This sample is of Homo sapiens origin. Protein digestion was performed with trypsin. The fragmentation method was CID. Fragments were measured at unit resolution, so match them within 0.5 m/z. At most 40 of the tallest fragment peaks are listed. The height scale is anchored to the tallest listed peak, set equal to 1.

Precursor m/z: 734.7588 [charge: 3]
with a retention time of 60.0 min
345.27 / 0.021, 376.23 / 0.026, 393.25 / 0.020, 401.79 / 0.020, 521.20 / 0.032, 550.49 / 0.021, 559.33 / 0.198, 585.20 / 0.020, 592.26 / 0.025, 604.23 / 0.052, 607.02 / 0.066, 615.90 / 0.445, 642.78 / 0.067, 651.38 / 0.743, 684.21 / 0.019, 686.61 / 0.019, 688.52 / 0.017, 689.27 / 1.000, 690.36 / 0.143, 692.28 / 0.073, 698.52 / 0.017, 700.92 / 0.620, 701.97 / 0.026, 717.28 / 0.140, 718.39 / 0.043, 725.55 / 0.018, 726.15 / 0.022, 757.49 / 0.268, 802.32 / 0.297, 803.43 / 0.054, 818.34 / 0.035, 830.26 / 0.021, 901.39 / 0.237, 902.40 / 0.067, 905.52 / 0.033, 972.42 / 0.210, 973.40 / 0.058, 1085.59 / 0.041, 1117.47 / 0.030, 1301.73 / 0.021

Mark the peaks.
345.27 → y7²⁺
393.25 → y3
401.79 → y8²⁺
521.20 → y5
559.33 → b8²⁺
592.26 → y6
604.23 → b3
615.90 → b9²⁺
651.38 → b10²⁺
689.27 → y7
690.36 → y7 13C
700.92 → b11²⁺
717.28 → b4
718.39 → b4 13C
757.49 → b12²⁺
802.32 → y8
803.43 → y8 13C
818.34 → b5
901.39 → y9
902.40 → y9 13C
905.52 → b16²⁺
972.42 → y10
973.40 → y10 13C
1085.59 → y11
1117.47 → b8
1301.73 → b10

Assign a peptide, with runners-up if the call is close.
[+229.1629]-NLFLTGNQLAVLPAGAFAR
Estimated probability: 0.99